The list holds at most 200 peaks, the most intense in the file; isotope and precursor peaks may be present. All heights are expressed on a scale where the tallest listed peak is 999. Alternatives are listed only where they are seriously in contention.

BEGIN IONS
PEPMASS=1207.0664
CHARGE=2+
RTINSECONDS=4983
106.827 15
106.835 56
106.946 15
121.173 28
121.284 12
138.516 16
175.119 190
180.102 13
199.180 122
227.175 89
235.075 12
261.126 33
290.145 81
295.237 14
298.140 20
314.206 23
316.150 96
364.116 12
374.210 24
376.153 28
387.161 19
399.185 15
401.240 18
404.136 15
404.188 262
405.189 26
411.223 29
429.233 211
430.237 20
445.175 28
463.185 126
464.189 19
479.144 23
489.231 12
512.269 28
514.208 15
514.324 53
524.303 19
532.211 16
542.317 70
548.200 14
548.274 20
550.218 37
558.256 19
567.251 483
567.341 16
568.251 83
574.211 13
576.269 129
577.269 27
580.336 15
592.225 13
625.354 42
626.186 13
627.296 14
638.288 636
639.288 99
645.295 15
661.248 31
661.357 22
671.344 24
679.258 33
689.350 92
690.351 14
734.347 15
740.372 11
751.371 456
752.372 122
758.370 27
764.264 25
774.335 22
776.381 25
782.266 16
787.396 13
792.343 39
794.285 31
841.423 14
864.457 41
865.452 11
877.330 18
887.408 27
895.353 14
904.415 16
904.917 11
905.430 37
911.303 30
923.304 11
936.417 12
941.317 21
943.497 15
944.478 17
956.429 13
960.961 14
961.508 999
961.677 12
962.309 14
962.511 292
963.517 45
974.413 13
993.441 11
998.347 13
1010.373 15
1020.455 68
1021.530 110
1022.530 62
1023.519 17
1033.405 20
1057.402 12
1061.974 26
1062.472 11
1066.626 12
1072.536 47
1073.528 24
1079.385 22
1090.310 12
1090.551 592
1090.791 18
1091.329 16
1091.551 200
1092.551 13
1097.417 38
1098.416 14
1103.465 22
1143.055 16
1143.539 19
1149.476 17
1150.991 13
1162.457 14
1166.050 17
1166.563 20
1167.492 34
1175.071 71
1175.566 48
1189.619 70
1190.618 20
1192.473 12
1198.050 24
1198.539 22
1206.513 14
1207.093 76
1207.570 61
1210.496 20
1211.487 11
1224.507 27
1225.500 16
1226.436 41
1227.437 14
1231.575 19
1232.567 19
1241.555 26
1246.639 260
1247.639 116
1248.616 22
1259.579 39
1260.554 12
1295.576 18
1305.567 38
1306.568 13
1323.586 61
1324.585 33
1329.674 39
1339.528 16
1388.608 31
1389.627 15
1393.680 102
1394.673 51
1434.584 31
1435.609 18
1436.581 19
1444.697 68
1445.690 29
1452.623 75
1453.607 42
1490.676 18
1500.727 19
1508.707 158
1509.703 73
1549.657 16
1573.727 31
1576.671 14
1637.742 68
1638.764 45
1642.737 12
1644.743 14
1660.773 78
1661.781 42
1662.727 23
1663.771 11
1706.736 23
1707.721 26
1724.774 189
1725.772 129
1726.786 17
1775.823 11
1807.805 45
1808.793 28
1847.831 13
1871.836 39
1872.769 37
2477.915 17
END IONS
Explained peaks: y(1) (175.119), y(2) (290.145), y(3) (404.188), y(4) (567.251), y(5) (638.288), y(6) (751.371), y(7) (864.457), y(8) (961.508), y(9) (1090.551), y(10) (1189.619), y(11) (1246.639), y(12) (1393.680), y(13) (1508.707), y(14) (1637.742), y(15) (1724.774), y(16)^2 (936.417), b(2) (227.175), b(3) (314.206), b(4) (429.233), b(5) (542.317), b(6) (689.350), b(7) (776.381), b(8) (905.430), b(9) (1020.455), b(10) (1167.492), b(11) (1224.507), b(12) (1323.586), b(13) (1452.623), y(3)-NH3 (387.161), y(6)-NH3 (734.347), y(8)-H2O (943.497), y(8)-NH3 (944.478), y(9)-H2O (1072.536), y(12)-CH4SO (1329.674), y(13)-CH4SO (1444.697), y(15)-CH4SO (1660.773), y(16)-CH4SO (1807.805), y(16)-CH4SO^2 (904.415), b(4)-H2O (411.223), b(5)-H2O (524.303), b(6)-CH4SO (625.354), b(6)-H2O (671.344), b(7)-H2O (758.370), b(8)-CH4SO (841.423), b(8)-H2O (887.408), b(10)-H2O (1149.476), b(12)-CH4SO (1259.579), b(12)-H2O (1305.567), b(15)-H2O (1644.743), a(2) (199.180), a(4) (401.240), a(5) (514.324), a(6) (661.357), a(12) (1295.576), parent-CH4SO^2 (1175.071), parent-H2O^2 (1198.050), M[Oxidation]S internal (235.075), LM[Oxidation] internal (261.126), ISD-H2O internal (298.140), ISD internal (316.150), M[Oxidation]SE internal (364.116), DLM[Oxidation] internal (376.153), SDLM[Oxidation] internal (463.185), M[Oxidation]SED internal (479.144), y(3) isotope (405.189), b(4) isotope (430.237), SDLM[Oxidation] internal isotope (464.189), y(4) isotope (568.251), y(5) isotope (639.288), b(6) isotope (690.351), y(6) isotope (752.372), y(16)-CH4SO^2 isotope (904.917), y(8) isotope (962.511), y(8) 2nd isotope (963.517), y(9) isotope (1091.551), y(9) 2nd isotope (1092.551), parent-CH4SO^2 isotope (1175.566), y(10) isotope (1190.618), y(11) isotope (1247.639), b(12)-H2O isotope (1306.568), b(12) isotope (1324.585), y(12) isotope (1394.673), y(13)-CH4SO isotope (1445.690), y(13) isotope (1509.703), y(15)-CH4SO isotope (1661.781), y(15) isotope (1725.772), y(15) 2nd isotope (1726.786), y(16)-CH4SO isotope (1808.793)
Putative IDs:
* IISDLM[Oxidation]SEDM[Oxidation]GVEPILAYNDR, secure
Modifications: oxidation on M6 and oxidation on M10
Molecular formula: C102H165N25O38S2
Monoisotopic mass: 2412.1189 Da
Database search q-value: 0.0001
From protein: Uncharacterized protein (MARPO_0108s0018, A0A2R6WCU2)
Order taken from the database: none

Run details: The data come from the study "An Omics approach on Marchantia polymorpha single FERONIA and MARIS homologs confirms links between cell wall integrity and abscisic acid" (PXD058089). Derived from Marchantia polymorpha. Digestion of the proteins employed trypsin. Instrument and fragmentation method: Q Exactive Plus, HCD.